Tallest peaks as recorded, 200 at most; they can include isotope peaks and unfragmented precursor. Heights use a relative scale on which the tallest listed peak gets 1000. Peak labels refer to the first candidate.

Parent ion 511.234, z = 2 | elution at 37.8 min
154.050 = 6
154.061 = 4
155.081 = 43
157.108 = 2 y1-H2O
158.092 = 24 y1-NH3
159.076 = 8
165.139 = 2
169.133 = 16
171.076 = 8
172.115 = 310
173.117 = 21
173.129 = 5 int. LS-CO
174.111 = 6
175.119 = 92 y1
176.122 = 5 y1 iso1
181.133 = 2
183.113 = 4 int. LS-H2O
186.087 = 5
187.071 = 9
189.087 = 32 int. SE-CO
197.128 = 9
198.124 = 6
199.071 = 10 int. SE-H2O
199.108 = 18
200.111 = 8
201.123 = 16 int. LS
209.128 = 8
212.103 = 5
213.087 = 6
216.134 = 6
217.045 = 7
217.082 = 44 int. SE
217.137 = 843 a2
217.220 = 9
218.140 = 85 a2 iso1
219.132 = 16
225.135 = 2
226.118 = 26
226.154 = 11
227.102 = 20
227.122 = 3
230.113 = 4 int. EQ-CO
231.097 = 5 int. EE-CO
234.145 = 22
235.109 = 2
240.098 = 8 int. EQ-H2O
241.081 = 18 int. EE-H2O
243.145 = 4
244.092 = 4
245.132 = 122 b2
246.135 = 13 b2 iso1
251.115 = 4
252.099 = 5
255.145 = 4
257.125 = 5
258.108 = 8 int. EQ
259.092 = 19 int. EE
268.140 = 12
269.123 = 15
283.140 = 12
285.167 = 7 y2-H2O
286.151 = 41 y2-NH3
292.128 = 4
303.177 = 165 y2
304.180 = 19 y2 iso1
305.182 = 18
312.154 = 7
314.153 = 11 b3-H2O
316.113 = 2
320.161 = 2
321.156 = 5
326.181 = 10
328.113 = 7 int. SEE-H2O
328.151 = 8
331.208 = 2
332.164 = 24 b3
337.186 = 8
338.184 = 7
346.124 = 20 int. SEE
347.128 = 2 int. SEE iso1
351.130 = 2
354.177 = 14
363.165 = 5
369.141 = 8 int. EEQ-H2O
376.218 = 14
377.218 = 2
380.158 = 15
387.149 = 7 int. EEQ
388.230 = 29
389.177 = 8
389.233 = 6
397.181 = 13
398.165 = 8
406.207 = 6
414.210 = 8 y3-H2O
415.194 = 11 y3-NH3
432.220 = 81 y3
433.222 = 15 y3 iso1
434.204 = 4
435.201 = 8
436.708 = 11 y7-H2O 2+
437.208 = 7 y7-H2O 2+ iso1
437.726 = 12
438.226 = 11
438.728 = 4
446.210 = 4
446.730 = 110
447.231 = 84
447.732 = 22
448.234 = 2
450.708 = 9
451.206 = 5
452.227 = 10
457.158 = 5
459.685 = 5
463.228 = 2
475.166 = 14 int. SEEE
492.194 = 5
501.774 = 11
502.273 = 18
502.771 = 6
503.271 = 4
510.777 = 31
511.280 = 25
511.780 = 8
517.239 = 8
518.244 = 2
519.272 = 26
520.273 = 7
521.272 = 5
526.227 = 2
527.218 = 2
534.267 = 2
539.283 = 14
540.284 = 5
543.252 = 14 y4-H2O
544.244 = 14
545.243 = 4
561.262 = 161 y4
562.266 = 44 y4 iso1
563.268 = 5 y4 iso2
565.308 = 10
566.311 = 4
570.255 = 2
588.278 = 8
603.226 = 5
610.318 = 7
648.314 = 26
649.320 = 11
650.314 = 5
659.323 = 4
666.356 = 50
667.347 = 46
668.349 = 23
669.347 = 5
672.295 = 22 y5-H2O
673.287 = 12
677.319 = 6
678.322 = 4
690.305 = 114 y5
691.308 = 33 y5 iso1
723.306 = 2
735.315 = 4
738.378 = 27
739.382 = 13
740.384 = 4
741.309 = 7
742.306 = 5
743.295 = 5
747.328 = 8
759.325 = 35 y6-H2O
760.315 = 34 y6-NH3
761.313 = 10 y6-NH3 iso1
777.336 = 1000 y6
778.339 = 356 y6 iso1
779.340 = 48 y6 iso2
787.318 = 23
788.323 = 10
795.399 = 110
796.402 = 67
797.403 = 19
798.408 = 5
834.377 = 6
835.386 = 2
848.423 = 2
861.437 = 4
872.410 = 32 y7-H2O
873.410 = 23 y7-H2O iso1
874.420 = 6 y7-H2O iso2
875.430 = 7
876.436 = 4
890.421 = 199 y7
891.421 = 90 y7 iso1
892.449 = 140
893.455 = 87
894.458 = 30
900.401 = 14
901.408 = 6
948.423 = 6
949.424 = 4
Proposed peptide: MLSEEEQR 0.99
From protein: Protein translocase subunit SecA 1 (secA1, Q5LWK0)
Residues: 825-832
Species: Ruegeria pomeroyi
Precursor neutral mass: 1020.453 Da
Likely interfering peptide: KPETINYR, charge 2, m/z 510.78; its peaks: b2 226.15, y2 338.18, y3 452.23, y4 565.31, y5 666.36, y6 795.40, y7 892.45

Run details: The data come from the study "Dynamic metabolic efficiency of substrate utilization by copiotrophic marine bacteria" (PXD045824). Organisms in this study: Alteromonas macleodii and Ruegeria pomeroyi DSS-3. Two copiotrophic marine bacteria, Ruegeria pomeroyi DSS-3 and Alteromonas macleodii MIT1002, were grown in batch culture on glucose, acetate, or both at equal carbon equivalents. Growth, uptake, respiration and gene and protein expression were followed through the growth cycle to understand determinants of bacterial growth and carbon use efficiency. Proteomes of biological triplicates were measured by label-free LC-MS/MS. Sample details: strain: DSS-3; material: cells; medium: acetate. The peptides come from proteins digested with trypsin. Recorded on Orbitrap Fusion.